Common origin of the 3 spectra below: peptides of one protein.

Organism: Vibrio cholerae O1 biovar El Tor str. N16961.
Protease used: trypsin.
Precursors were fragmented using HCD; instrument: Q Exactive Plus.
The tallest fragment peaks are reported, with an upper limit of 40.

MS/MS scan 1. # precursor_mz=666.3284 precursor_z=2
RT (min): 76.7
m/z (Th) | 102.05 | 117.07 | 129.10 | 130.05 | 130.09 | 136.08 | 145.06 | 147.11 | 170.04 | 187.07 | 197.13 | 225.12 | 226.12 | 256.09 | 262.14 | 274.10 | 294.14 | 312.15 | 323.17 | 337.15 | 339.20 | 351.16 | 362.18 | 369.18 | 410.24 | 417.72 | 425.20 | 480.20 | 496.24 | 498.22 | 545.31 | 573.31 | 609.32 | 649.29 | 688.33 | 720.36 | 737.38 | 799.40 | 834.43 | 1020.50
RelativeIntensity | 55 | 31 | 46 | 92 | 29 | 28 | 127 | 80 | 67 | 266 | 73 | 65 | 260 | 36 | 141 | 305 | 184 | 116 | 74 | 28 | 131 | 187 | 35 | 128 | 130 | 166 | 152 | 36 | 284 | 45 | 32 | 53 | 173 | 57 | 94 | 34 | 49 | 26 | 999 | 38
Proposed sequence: [Gln->pyro-Glu]-QLSGEPQIAYDK
Reliability: 99%
Peak identities: Imm-E at 102.05, int SG-CO at 117.07, y1-H2O at 129.10, y1-NH3 at 130.09, Imm-Y at 136.08, int SG at 145.06, y1 at 147.11, int GE at 187.07, a2 at 197.13, b2 at 225.12, int PQ at 226.12, int SGE-H2O at 256.09, y2 at 262.14, int SGE at 274.10, b3-H2O at 294.14, b3 at 312.15, int PQI at 339.20, b4-H2O at 351.16, b4 at 369.18, int PQIA at 410.24, y7^2+ at 417.72, y3 at 425.20, b5-H2O at 480.20, y4 at 496.24, b5 at 498.22, y5 at 609.32, int PQIAYD at 688.33, y6-NH3 at 720.36, y6 at 737.38, y7 at 834.43, y9 at 1020.50

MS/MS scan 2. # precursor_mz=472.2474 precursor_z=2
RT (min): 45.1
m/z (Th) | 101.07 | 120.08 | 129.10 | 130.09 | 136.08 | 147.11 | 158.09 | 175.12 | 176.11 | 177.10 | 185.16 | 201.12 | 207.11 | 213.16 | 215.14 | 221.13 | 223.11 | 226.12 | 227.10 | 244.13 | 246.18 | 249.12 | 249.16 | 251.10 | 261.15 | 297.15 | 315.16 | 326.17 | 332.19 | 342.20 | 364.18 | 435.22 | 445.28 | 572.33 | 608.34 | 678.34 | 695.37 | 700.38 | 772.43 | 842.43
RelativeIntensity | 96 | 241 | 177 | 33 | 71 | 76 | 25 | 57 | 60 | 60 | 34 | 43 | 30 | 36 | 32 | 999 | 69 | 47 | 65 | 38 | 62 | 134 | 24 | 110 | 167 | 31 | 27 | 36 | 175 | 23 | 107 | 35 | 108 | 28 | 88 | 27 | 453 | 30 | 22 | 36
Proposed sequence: TFSYLANK
Reliability: 99%
Peak identities: Imm-F at 120.08, y1-H2O at 129.10, y1-NH3 at 130.09, Imm-Y at 136.08, y1 at 147.11, a2 at 221.13, int SY-CO at 223.11, y2-NH3 at 244.13, b2 at 249.12, int SY at 251.10, y2 at 261.15, y3-NH3 at 315.16, y3 at 332.19, int SYL at 364.18, int SYLA at 435.22, y4 at 445.28, y5 at 608.34, y6-NH3 at 678.34, y6 at 695.37, y7 at 842.43

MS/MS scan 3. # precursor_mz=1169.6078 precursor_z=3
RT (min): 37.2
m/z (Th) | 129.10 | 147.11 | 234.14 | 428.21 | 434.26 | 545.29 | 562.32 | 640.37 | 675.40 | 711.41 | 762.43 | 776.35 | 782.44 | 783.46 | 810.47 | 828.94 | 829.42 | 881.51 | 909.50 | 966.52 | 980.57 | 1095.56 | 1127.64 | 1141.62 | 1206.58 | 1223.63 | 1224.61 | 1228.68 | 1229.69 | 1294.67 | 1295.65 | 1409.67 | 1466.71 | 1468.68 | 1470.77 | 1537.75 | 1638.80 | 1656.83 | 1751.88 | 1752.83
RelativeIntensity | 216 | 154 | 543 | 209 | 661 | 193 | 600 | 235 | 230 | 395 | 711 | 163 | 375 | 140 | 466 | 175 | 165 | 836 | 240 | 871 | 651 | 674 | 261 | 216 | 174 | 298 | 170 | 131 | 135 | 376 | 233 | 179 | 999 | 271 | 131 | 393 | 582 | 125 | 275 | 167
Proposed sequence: VPSDKLGIAVFTNQGEVITAGDAQEGFSIQSISK
Reliability: 99%
Peak identities: y1-H2O at 129.10, y1 at 147.11, y2 at 234.14, int PSDK at 428.21, y4 at 434.26, y5-NH3 at 545.29, y5 at 562.32, b6 at 640.37, y6 at 675.40, y7 at 762.43, b8 at 810.47, b16^2+ at 828.94, b9 at 881.51, y8 at 909.50, y9 at 966.52, b10 at 980.57, y10 at 1095.56, b11 at 1127.64, y11-NH3 at 1206.58, y11 at 1223.63, b12 at 1228.68, y12 at 1294.67, y13 at 1409.67, y14 at 1466.71, b14 at 1470.77, y15 at 1537.75, y16 at 1638.80, b16 at 1656.83, y17 at 1751.88

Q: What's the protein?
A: Glutaminase (glsA, Q9KUR1).

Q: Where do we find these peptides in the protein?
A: VPSDKLGIAVFTNQGEVITAGDAQEGFSIQSISK (34-67), QLSGEPQIAYDK (142-153), TFSYLANK (206-213).

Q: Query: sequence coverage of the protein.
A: covered=54; length=306 residues; coverage=18%